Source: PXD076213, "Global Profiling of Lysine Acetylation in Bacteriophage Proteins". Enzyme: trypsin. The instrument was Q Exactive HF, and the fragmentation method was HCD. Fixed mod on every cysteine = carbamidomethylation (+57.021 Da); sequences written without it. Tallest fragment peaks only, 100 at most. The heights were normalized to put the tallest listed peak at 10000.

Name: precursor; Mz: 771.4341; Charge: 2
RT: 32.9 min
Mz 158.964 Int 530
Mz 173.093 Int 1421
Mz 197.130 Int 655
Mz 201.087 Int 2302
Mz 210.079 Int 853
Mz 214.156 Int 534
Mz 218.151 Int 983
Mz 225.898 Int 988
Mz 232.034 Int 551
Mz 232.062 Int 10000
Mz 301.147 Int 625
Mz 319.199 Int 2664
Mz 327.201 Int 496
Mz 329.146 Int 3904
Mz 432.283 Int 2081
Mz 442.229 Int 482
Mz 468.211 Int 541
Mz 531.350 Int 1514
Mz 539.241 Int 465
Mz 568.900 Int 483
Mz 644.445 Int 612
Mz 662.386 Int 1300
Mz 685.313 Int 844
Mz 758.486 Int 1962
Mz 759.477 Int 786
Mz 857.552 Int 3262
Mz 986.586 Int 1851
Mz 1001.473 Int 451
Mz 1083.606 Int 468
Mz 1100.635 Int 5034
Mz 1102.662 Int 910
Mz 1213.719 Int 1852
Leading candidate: AEQLNEVNIVITAK (prob. 0.99)
Monoisotopic mass: 1540.8461 Da | Precursor error: +4.9 ppm | Share of listed intensity explained: 66% | Bonds covered: 11 of 13 | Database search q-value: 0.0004
Peak annotations:
- y2+, 218.15
- y3+, 319.20
- y4+, 432.28
- y5+, 531.35
- y6+, 644.45
- y7+, 758.49
- y8+, 857.55
- y9+, 986.59
- y10+, 1100.64
- y11+, 1213.72
- b2+, 201.09
- b3+, 329.15
- b4+, 442.23
- b6+, 685.31
- y10-NH3+, 1083.61
- y12-H2O++, 662.39
- b5-NH3+, 539.24
- a2+, 173.09
- a3+, 301.15
- int. VNI, 327.20